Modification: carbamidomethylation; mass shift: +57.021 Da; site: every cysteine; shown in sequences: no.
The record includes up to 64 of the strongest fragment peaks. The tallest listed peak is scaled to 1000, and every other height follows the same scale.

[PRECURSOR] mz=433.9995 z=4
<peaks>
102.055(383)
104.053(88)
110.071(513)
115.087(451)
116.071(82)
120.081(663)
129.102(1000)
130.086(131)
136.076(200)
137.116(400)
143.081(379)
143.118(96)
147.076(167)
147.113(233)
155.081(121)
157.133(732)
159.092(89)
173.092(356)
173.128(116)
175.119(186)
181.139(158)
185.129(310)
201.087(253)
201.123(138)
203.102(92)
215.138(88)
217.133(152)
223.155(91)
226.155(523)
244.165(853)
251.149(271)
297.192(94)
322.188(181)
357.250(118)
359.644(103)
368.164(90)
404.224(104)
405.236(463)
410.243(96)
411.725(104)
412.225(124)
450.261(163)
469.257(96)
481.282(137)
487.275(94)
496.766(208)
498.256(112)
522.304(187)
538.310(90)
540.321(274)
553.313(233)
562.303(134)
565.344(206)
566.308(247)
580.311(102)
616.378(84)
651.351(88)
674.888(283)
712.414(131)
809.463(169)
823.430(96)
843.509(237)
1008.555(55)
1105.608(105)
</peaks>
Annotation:
102.055 → imm(E)
110.071 → imm(H)
120.081 → imm(F)
129.102 → y1-H2O
130.086 → y1-NH3
147.113 → y1
157.133 → a2
185.129 → b2
226.155 → y2-H2O
244.165 → y2
297.192 → internal-PKA
322.188 → internal-AHL
357.250 → y3
405.236 → y7(2+)
450.261 → y12(3+)
469.257 → internal-FAHL
553.313 → y10-H2O(2+)
565.344 → y5
566.308 → internal-PFAHL
674.888 → y12(2+)
712.414 → y6
809.463 → y7
1105.608 → y10-H2O
Suggested sequence: LAAEPKAKDPFAHLPK (confidence 99%)
Precursor mass error: +1.0 ppm; Source protein: Elongation factor 1-gamma (EEF1G, P26641); Location: 270-285; Taxon: Homo sapiens

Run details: Organism: Homo sapiens. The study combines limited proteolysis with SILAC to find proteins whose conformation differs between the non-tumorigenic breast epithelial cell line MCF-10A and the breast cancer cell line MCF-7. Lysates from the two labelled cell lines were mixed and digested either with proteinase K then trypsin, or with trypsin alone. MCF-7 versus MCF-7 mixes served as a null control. Sample conditions: strain: MCF-7; material: cell lysate; method: SILAC, Q Exactive; silac pair: MCF-7 vs MCF-7 control. Frag. method: HCD.